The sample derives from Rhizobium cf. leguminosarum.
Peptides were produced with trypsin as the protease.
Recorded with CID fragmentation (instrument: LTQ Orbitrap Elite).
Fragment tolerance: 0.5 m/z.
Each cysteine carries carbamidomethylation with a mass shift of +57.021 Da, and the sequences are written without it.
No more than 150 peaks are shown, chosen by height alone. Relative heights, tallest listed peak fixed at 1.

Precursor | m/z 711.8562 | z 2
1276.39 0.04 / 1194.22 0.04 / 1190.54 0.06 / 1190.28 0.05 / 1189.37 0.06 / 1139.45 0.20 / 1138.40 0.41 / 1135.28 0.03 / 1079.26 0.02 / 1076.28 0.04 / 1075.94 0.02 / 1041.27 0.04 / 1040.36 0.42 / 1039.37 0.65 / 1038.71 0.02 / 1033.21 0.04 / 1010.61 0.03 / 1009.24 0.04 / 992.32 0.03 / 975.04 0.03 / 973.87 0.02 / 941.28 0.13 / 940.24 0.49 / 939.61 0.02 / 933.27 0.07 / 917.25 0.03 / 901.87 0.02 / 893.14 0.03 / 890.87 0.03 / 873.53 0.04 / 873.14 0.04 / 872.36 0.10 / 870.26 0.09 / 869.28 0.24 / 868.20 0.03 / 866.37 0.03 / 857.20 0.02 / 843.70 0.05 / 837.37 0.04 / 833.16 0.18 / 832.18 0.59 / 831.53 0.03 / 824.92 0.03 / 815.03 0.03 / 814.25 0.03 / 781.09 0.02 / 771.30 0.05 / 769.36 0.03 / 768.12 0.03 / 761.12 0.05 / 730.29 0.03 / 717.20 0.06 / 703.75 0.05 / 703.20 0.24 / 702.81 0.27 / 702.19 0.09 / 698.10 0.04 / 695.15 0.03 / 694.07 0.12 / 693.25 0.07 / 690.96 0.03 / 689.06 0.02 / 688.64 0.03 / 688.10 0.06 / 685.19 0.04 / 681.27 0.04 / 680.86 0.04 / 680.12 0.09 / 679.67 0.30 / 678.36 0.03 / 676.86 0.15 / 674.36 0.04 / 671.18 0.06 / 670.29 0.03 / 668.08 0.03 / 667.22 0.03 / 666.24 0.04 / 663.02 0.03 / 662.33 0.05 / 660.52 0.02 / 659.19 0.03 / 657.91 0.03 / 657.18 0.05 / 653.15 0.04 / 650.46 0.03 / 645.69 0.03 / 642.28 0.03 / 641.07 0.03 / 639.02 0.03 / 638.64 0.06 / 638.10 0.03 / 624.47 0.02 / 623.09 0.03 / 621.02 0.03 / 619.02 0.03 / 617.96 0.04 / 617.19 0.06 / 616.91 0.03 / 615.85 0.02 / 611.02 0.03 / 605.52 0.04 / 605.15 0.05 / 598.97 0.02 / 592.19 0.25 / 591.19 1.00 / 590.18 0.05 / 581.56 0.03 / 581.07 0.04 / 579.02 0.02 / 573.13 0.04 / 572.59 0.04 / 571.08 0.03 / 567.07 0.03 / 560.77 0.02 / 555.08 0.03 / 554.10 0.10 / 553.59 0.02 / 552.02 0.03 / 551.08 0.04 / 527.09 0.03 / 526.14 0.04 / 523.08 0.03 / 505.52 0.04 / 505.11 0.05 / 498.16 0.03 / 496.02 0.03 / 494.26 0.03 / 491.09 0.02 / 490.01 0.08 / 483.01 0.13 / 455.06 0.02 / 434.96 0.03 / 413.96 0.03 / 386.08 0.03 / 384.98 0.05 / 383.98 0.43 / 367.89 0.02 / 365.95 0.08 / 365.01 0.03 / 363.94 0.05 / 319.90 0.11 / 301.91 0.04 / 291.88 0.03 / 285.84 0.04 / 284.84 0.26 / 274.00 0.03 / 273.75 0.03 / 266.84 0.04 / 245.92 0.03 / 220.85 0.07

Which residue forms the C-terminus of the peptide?
K (lysine).

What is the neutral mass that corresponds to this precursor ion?
1421.698 Da; that is (m/z − 1.00728) times 2.

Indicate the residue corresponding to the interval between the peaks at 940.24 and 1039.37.
The residue matching the gap of 99.13 is valine (V), residue mass 99.07.

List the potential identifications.
1. M[+15.9949]HVVAYDPFLSK, 99%

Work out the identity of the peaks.
- 591.19: y(5)
- 1039.37: y(9)
- 832.18: b(7)
- 940.24: y(8)
- 383.98: b(3)
- 1040.36: y(9) isotope
- 1138.40: y(10)
- 702.81: p-H2O(2+)
- 284.84: b(2)
- 592.19: y(5) isotope
- 869.28: y(7)
- 1139.45: y(10) isotope
- 833.16: b(7) isotope
- 941.28: y(8) isotope
- 483.01: b(4)
- 554.10: b(5)
- 870.26: y(7) isotope
- 365.95: b(3)-H2O
- 1189.37: b(10)
- 717.20: b(6)
- 384.98: b(3) isotope
- 1190.28: b(10) isotope
- 1276.39: b(11)
- 573.13: y(5)-H2O
- 1076.28: b(9)
- 526.14: a(5)
- 555.08: b(5) isotope
- 455.06: a(4)

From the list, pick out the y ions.
y5, y7, y8, y9 and y10.

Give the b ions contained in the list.
b2, b3, b4, b5, b6, b7, b9, b10 and b11.